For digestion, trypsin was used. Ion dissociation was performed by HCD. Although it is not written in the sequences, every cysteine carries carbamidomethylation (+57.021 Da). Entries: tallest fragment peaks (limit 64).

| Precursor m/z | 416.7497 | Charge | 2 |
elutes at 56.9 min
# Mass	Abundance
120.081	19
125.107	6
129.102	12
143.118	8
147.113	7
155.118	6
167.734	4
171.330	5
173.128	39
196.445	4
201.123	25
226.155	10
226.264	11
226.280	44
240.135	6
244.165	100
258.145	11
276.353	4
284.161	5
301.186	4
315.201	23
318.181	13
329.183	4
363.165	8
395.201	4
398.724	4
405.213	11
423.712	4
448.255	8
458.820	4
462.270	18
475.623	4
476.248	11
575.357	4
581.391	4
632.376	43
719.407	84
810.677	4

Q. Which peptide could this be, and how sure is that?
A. LSGIFAPK [almost certain]

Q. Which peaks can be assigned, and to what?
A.
| m/z | ion |
|---|---|
| 120.08 | imm. F |
| 129.10 | y1-H2O |
| 147.11 | y1 |
| 173.13 | a2 |
| 201.12 | b2 |
| 226.16 | y2-H2O |
| 240.14 | b3-H2O |
| 244.17 | y2 |
| 258.15 | b3 |
| 315.20 | y3 |
| 318.18 | internal GIF |
| 405.21 | internal SGIF |
| 462.27 | y4 |
| 575.36 | y5 |
| 632.38 | y6 |
| 719.41 | y7 |

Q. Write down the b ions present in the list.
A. b2 and b3.